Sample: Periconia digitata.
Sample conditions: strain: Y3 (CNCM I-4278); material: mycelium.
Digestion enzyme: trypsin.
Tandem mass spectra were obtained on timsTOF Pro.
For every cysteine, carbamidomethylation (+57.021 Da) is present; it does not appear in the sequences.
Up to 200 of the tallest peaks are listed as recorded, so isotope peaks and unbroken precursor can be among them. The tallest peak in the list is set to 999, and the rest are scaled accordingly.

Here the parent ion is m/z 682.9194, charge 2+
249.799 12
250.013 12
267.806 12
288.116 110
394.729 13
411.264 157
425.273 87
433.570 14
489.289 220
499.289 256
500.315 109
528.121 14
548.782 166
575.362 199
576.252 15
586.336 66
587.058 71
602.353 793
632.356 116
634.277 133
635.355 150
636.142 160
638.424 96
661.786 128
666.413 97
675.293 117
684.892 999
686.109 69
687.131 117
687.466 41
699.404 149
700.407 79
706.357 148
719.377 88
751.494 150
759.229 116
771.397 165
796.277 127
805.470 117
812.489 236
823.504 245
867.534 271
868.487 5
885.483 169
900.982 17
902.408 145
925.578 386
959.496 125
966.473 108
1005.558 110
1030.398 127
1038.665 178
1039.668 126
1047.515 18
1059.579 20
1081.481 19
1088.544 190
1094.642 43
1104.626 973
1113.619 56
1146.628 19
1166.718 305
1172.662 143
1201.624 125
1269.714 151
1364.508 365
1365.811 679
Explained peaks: 499.289 y5 | 586.336 y6 +S | 699.404 y7 +L | 812.489 y8 +L | 925.578 y9 +L | 1038.665 y10 +L | 1166.718 y11 +Q | 666.413 b6 | 575.362 y11-17^2 | 700.407 y7+i | 1039.668 y10+i
Candidate sequences:
1) TPQLLLLSGIGPR 90%
Mods: none
Molecular formula: C62H109N17O17
Intensity explained: 19%